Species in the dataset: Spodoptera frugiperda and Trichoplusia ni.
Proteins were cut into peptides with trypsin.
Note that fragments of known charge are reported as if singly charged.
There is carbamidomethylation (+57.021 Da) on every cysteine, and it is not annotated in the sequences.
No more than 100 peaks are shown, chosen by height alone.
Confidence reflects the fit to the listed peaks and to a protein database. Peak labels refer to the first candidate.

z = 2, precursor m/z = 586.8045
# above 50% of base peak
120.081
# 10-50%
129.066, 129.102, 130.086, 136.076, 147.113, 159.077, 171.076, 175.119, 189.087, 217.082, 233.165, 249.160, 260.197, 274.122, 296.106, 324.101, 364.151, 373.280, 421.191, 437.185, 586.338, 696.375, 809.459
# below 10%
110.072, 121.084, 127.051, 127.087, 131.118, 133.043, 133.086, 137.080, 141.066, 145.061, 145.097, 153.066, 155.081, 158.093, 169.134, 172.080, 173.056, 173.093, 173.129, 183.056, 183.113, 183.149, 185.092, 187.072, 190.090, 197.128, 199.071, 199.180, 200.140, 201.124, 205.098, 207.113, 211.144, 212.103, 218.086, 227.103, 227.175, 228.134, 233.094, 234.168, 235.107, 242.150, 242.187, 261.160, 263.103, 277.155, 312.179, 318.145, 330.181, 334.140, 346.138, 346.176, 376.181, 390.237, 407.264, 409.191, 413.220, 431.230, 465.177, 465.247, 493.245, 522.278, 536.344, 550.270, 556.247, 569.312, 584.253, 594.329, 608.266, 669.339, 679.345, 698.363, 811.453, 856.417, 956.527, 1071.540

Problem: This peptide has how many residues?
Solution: A total of 9 residues.

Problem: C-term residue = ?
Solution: Residue: lysine (K).

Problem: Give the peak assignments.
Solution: 147.113 -> y1 +K, 260.197 -> y2 +L, 373.280 -> y3 +I, 536.344 -> y4 +Y, 696.375 -> y5 +C, 809.459 -> y6 +I, 956.527 -> y7 +F, 217.082 -> b2 +TD, 364.151 -> b3 +F, 129.102 -> y1-H2O, 130.086 -> y1-NH3, 242.187 -> y2-H2O, 679.345 -> y5-NH3, 199.071 -> b2-H2O, 346.138 -> b3-H2O, 189.087 -> a2, 199.180 -> IL-CO internal, 227.175 -> IL internal, 233.165 -> FI-CO internal, 235.107 -> DF-CO internal, 249.160 -> YI-CO internal, 261.160 -> FI internal, 263.103 -> DF internal, 274.122 -> IC internal, 277.155 -> YI internal, 296.106 -> CY-CO internal, 324.101 -> CY internal, 390.237 -> YIL internal, 421.191 -> FIC internal, 437.185 -> ICY internal, 550.270 -> ICYI internal, 584.253 -> FICY internal, 120.081 -> imm(F), 133.043 -> imm(C(cam)), 136.076 -> imm(Y), 121.084 -> imm(F) iso1, 137.080 -> imm(Y) iso1, 190.090 -> a2 iso1, 218.086 -> b2 iso1, 234.168 -> FI-CO internal iso1

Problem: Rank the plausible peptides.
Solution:
  TDFICYILK (very high)

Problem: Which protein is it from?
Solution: Nucleolar protein 11 (LOC118272354, A0A9R0EMV1, Spodoptera frugiperda), residues 160 to 168.

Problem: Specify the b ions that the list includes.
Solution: b2 and b3.

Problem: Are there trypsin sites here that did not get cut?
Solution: Zero.